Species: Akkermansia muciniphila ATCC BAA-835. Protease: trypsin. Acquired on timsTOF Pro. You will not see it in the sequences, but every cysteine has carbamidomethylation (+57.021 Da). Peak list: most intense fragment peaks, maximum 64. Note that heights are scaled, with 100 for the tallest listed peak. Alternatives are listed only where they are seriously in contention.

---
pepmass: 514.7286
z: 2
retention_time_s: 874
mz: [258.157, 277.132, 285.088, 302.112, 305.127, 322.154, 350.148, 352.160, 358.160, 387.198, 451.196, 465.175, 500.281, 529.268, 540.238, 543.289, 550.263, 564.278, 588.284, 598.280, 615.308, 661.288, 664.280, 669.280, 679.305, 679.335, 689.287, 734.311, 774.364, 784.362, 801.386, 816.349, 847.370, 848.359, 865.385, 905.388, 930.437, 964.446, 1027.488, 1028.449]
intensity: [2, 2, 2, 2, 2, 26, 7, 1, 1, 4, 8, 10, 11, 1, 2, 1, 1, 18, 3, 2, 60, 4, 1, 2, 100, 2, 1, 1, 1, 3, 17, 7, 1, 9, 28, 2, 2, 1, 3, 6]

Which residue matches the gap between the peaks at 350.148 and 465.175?
The gap amounts to 115.027; the matching residue is aspartate (D) at residue mass 115.027.

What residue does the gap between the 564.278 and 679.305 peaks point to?
Delta = 115.027; match: aspartate (D) (residue mass 115.027).

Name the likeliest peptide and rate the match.
YWDIEM(+15.99)R
Match confidence: confident, 99%

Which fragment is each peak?
258.157 [y2-64] | 302.112 [int. WD] | 305.127 [y2-17] | 322.154 [y2] | 350.148 [b2] | 358.160 [int. DIE] | 387.198 [y3-64] | 451.196 [y3] | 465.175 [b3] | 500.281 [y4-64] | 564.278 [y4] | 615.308 [y5-64] | 679.305 [y5] | 689.287 [b5-18] | 801.386 [y6-64] | 847.370 [y6-18] | 848.359 [y6-17] | 865.385 [y6] | 1028.449 [parent]

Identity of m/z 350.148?
Peak at m/z 350.148, assigned b2: the first 2 residues (YW), charge 1+.

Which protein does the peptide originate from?
Glutamate decarboxylase (Amuc_0372, B2UN99), residues 170 to 176.

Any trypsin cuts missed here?
No missed cleavages.